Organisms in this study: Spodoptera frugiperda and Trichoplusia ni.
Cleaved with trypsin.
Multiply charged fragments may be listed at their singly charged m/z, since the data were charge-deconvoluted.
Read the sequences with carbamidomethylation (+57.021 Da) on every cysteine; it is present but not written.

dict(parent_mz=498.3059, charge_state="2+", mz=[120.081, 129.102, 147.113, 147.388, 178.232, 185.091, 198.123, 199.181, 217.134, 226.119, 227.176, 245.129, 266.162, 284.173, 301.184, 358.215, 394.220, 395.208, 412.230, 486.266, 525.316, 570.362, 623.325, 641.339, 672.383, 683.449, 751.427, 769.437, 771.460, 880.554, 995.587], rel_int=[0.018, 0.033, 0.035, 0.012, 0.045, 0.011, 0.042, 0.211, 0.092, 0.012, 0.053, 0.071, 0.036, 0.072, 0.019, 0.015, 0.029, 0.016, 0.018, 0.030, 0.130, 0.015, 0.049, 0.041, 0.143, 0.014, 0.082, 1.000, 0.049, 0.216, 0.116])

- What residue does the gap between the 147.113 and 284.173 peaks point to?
  The residue mass of histidine (H) is 137.059, which matches the gap of 137.060.

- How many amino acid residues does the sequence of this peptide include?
  8 amino acid residues.

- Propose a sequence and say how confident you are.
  {"LLPFIQHK": "confident"}

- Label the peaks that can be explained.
  147.11 = y1; 284.17 = y2; 412.23 = y3; 525.32 = y4; 672.38 = y5; 769.44 = y6; 227.18 = b2; 129.10 = y1-H2O; 266.16 = y2-H2O; 394.22 = y3-H2O; 395.21 = y3-NH3; 199.18 = a2; 217.13 = int(PF-CO); 245.13 = int(PF); 358.22 = int(LPF); 120.08 = immonium F

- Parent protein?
  Carbonic anhydrase (LOC113497024, A0A7E5VVF0, Trichoplusia ni), residues 163 to 170.